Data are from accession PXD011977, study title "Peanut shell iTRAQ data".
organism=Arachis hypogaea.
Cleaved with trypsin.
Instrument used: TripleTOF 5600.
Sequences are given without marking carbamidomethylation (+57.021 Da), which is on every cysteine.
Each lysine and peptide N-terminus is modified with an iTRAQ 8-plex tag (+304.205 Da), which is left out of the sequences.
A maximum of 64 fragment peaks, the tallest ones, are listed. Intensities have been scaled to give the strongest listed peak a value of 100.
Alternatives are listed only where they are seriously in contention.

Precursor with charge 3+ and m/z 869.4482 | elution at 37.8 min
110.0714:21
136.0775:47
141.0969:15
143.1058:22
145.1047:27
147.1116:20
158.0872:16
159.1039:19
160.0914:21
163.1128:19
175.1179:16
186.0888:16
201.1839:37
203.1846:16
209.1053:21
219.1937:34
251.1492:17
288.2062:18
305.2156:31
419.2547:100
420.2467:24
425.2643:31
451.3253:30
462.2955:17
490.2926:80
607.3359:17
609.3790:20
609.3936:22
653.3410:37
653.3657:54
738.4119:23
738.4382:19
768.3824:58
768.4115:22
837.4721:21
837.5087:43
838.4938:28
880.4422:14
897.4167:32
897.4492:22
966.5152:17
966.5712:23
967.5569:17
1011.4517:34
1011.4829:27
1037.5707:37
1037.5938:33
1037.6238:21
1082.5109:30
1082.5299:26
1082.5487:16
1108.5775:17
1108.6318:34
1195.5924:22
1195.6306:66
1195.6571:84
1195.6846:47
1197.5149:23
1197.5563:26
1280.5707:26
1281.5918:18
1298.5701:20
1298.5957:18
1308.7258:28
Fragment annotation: 110.0714 immonium H, 136.0775 immonium Y, 175.1179 y1, 186.0888 int. NA, 209.1053 int. AH, 251.1492 int. HL, 288.2062 y2, 419.2547 b1, 425.2643 y3, 462.2955 a2, 490.2926 b2, 609.3790 y5, 653.3657 b3, 738.4382 y6, 768.3824 b4, 837.5087 y7, 897.4167 b5, 1011.4829 b6, 1037.5707 y9, 1082.5109 b7, 1108.6318 y10, 1195.6306 y11, 1197.5149 b8, 1280.5707 b9-H2O, 1298.5701 b9, 1308.7258 y12
ID: NAYDENADTISAAEVELAHLR (90%)
Bonds covered: 18 of 20
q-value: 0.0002